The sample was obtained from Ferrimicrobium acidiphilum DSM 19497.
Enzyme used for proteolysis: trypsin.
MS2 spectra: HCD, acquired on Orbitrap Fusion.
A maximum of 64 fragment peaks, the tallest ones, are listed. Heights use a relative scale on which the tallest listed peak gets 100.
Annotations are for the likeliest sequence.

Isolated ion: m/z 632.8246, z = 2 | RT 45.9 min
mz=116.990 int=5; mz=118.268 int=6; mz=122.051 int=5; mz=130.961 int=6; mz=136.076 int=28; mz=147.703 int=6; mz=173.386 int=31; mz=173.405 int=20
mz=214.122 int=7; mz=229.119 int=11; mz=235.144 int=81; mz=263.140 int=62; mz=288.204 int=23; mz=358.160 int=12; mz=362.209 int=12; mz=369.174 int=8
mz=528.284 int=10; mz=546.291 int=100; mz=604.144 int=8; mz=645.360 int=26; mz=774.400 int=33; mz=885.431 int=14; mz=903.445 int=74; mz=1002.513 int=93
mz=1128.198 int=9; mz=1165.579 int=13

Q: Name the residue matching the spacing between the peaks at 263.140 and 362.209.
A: The difference is 99.069, which corresponds to valine (V), residue mass 99.068.

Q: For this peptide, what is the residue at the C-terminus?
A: Lysine (K).

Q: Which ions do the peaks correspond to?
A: y5 at 546.291, y6 at 645.360, y7 at 774.400, y9 at 1002.513, y10 at 1165.579, b2 at 263.140, b3 at 362.209, b8 at 903.445, y5-H2O at 528.284, b8-H2O at 885.431, a2 at 235.144, int. VE at 229.119, int. VEE at 358.160, imm. Y at 136.076

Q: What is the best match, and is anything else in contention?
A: {"VYVEEVPSSQK": "99%"}